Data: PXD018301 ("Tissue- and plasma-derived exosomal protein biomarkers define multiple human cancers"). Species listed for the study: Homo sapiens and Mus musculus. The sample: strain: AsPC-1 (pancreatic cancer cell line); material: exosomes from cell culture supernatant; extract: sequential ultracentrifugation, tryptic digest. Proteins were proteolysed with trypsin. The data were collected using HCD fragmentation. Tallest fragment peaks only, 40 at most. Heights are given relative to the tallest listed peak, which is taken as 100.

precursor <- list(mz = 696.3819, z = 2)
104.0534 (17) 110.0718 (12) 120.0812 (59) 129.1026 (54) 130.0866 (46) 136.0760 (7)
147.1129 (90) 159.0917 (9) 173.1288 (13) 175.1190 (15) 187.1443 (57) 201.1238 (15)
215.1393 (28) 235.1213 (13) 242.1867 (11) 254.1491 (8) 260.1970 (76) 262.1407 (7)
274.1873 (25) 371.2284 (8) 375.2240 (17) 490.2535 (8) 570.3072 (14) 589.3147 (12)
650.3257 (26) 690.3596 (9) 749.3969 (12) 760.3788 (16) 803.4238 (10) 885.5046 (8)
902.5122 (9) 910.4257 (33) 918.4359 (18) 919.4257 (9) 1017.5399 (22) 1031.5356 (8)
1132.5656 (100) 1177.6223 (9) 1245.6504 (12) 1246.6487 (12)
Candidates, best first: {"TLFGRDLVDDLK": "very strong"}
Formula: C62H102N16O20
Theoretical neutral mass: 1390.7456 Da
Precursor error: +2.6 ppm
Explained intensity: 68%
Bonds covered: 7 of 11
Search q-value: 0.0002
From protein: Annexin A5 (Anxa5, P48036)
Position in protein: 57-68
Organism: Mus musculus
Neutral mass: 1390.749 Da
Order not fixed by the main ion series: T1-L2, F3-D6
Peaks accounted for:
147.11,y_1
260.20,y_2
375.22,y_3
490.25,y_4
589.31,y_5
1177.62,y_10
215.14,b_2
690.36,b_6
902.51,b_8
1017.54,b_9
1132.57,b_10
1245.65,b_11
129.10,y_1-H2O
130.09,y_1-NH3
242.19,y_2-H2O
187.14,a_2
120.08,imm F
1246.65,b_11+i